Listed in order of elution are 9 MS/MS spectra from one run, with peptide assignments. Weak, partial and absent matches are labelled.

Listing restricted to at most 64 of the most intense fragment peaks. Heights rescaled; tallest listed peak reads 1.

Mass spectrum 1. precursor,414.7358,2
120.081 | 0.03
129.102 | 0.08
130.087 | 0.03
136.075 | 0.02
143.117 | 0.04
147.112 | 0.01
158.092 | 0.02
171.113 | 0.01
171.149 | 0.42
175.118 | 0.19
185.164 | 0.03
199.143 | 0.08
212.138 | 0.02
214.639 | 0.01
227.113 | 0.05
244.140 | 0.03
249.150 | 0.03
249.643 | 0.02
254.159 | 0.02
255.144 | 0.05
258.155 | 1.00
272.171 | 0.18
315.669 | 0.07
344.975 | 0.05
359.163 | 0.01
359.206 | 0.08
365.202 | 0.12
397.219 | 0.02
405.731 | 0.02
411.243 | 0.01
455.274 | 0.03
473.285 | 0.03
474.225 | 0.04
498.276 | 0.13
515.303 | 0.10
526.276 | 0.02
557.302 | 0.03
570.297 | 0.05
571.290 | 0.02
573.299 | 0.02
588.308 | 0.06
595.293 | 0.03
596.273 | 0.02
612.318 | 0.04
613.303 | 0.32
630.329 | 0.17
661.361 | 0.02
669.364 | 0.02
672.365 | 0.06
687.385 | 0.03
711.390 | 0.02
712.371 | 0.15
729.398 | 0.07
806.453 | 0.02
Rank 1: unknown

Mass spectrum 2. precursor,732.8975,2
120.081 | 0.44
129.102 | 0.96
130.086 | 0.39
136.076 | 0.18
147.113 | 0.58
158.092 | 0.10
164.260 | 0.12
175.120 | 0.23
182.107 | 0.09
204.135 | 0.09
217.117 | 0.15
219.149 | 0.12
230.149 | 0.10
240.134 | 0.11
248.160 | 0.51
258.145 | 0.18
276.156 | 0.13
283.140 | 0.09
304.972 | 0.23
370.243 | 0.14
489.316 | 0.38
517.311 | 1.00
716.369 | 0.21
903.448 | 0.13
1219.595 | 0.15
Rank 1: not identified

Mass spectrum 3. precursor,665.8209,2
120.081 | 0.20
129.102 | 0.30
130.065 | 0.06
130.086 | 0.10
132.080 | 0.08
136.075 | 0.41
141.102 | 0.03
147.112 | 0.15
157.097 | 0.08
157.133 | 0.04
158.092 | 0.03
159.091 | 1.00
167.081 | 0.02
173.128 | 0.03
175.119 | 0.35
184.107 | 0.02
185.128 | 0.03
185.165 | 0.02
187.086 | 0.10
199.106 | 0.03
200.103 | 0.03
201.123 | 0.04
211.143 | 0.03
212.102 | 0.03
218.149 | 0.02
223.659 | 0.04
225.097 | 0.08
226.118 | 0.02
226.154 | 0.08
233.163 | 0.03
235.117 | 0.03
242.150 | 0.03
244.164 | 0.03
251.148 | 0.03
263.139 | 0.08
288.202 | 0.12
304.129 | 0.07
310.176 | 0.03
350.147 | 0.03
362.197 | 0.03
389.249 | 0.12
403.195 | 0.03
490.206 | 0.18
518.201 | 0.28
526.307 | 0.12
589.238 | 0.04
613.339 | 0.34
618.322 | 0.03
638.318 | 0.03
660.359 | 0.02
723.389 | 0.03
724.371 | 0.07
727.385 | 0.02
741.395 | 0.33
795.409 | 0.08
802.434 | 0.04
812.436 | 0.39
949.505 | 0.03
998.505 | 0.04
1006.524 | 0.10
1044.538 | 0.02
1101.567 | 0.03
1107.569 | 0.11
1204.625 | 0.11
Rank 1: unidentified

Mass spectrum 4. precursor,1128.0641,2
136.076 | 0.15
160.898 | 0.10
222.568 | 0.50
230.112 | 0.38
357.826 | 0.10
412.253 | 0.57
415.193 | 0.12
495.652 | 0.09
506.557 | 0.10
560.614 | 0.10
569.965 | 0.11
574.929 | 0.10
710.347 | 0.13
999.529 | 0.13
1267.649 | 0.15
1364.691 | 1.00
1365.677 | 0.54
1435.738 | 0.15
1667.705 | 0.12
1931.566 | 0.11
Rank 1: no peptide assigned

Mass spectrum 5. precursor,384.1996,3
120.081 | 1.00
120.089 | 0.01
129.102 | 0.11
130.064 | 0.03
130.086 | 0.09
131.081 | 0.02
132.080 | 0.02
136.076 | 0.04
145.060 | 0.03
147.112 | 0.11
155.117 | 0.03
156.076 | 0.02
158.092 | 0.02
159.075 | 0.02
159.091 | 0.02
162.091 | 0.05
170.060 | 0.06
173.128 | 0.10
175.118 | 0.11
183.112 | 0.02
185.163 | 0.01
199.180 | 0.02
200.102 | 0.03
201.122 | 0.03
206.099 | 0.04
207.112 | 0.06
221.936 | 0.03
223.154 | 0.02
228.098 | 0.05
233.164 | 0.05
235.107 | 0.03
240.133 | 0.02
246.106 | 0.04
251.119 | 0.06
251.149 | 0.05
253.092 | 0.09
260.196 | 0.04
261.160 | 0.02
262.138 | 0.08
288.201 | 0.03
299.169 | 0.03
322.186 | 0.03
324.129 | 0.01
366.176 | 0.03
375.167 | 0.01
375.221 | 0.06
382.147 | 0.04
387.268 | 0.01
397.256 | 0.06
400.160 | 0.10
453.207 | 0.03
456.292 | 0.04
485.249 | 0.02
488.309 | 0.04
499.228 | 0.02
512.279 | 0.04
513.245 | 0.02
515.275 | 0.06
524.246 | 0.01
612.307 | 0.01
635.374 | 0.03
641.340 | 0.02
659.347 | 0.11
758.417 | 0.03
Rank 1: FSGTVFDHLK
Certainty: 99%
Could also be: none found
Peaks accounted for: y1 at 147.112; y2 at 260.196; y3 at 397.256; y4 at 512.279; y5 at 659.347; y6 at 758.417; b2 at 235.107; y1-H2O at 129.102; y1-NH3 at 130.086; y5-H2O at 641.340; b4-H2O at 375.167; a2 at 207.112; int GT-CO at 131.081; int SG at 145.060; int GT at 159.075; int TV-CO at 173.128; int TV-H2O at 183.112; int TV at 201.122; int HL-CO at 223.154; int SGT-H2O at 228.098; int SGT at 246.106; int HL at 251.149; int DH at 253.092; int DHL at 366.176; int FDH at 400.160; int VFDH at 499.228; int FDHL at 513.245; imm. F at 120.081

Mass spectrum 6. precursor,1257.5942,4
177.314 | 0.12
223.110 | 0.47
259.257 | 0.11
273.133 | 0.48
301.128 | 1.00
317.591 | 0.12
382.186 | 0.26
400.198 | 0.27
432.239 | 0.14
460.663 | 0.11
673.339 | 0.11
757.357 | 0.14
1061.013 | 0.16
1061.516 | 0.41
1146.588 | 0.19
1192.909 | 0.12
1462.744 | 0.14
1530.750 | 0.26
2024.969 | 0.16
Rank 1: no peptide assigned

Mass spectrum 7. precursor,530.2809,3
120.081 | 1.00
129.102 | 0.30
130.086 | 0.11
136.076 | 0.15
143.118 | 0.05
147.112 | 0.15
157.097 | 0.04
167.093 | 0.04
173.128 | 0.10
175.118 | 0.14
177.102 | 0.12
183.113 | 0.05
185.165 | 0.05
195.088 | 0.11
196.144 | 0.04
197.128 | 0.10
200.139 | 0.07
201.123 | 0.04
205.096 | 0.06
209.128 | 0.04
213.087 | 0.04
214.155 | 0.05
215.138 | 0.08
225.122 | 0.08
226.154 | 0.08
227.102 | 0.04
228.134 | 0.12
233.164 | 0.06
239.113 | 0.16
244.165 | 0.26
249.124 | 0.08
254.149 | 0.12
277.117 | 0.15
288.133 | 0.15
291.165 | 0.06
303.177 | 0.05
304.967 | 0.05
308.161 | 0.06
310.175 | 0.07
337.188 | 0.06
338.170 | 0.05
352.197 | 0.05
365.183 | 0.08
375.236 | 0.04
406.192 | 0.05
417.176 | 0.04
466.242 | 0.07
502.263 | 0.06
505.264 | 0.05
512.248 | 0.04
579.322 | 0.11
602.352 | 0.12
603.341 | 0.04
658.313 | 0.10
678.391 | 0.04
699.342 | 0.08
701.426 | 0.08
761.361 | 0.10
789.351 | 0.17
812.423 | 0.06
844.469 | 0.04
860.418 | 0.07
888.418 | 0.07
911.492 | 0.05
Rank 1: ADRDISMVVSGLTPK
Certainty: 90%
Could also be: none found
Peaks accounted for: y1 at 147.112; y2 at 244.165; y6 at 602.352; y7 at 701.426; b6 at 658.313; b7 at 789.351; b8 at 888.418; y1-H2O at 129.102; y1-NH3 at 130.086; y2-H2O at 226.154; a7 at 761.361

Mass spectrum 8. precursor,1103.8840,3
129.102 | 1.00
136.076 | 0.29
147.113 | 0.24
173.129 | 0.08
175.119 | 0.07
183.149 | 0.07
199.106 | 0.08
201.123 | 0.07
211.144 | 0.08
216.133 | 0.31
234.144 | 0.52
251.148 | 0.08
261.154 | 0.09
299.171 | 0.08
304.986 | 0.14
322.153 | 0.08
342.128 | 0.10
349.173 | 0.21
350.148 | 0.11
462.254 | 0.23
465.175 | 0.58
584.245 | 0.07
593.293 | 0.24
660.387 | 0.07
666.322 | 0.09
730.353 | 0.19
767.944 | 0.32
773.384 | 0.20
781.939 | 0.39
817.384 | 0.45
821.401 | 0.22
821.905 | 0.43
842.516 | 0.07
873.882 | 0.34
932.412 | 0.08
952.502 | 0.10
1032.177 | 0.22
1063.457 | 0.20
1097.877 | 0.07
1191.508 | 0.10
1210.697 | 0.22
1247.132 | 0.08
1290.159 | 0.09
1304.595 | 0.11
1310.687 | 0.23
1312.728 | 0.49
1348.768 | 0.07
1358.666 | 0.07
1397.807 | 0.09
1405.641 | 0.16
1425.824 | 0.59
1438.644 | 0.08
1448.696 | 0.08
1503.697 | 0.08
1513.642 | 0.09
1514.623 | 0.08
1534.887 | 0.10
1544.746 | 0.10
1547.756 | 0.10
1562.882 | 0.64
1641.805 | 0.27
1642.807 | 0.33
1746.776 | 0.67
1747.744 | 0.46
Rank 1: SKPLLFRPIMELHPEDTLQMDSHMLDSK at M+1
Certainty: 90%
Could also be: none found
Peaks accounted for: y1 at 147.113; y2 at 234.144; y3 at 349.173; y4 at 462.254; y5 at 593.293; y6 at 730.353; y7 at 817.384; y8 at 932.412; y9 at 1063.457; y10 at 1191.508; y11 at 1304.595; y12 at 1405.641; y15 at 1746.776; y15^2+ at 873.882; b2 at 216.133; b7 at 842.516; b11 at 1312.728; b12 at 1425.824; b13 at 1562.882; b13^2+ at 781.939; b16^2+ at 952.502; b22^2+ at 1290.159; b23^2+ at 1358.666; y1-H2O at 129.102; b2-NH3 at 199.106; a13 at 1534.887; p-NH3^3+ at 1097.877; int PL-CO at 183.149; int PL at 211.144; int LH at 251.148; int PED at 342.128

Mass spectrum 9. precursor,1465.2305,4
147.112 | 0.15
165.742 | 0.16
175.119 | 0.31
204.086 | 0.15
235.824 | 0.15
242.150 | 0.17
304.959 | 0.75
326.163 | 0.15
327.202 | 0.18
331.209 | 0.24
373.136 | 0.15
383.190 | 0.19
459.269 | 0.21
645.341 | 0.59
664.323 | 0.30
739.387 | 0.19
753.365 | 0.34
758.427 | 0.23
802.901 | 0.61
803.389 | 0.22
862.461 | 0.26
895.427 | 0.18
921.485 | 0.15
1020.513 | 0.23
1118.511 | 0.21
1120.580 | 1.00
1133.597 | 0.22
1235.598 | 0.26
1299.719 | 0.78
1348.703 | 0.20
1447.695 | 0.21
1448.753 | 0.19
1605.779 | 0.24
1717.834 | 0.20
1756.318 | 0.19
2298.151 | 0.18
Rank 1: unidentified

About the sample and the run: The sample under study is from Mus musculus. Sample details: material: male germ cells; fraction: fraction 4. Enzyme: trypsin. Fragmentation: HCD; instrument: Q Exactive HF.